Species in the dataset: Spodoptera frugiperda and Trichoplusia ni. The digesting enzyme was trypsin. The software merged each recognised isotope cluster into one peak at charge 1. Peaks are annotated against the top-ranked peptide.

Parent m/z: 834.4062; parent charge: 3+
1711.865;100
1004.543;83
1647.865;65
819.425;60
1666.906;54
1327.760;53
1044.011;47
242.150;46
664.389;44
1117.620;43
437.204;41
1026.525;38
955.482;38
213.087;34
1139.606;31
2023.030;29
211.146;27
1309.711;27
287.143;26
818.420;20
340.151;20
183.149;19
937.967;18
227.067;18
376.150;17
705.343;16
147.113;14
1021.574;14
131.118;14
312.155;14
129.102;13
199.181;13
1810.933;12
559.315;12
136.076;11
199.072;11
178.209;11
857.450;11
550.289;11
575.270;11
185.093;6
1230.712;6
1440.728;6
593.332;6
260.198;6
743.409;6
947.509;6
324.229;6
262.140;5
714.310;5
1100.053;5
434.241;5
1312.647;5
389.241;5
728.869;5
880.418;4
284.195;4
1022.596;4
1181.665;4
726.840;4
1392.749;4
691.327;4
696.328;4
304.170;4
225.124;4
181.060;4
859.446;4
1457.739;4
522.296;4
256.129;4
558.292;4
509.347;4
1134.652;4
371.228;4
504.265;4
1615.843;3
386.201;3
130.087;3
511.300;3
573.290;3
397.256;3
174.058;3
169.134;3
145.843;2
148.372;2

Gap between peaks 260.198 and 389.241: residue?
The difference is 129.043, which corresponds to glutamate (E), residue mass 129.043.

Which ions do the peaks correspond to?
147.11 (y1), 260.20 (y2), 389.24 (y3), 504.27 (y4), 705.34 (y6), 818.42 (y7), 955.48 (y8), 1026.53 (y9), 1139.61 (y10), 1309.71 (y12), 728.87 (y13++), 1711.87 (y16), 937.97 (y17++), 1044.01 (y19++), 174.06 (b1), 287.14 (b2), 129.10 (y1-H2O), 130.09 (y1-NH3), 371.23 (y3-H2O), 573.29 (y5-H2O), 1392.75 (y13-CH4SO), 1647.87 (y16-CH4SO), 1810.93 (y17-CH4SO), 256.13 (int(PSA)), 284.20 (int(GLL)), 376.15 (int(PDY)), 136.08 (immonium Y)

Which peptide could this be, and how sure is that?
1. (ac)-MIQPDYPSAM(ox)GLLAHLNSDELK (confidence 99%)

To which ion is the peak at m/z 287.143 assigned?
The peak at m/z 287.143 is assigned to b2, which represents the first 2 residues (MI), charge 1+.

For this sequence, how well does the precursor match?
Referenced to the computed m/z of 834.4065, the error is -0.4 ppm.

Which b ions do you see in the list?
b1 and b2.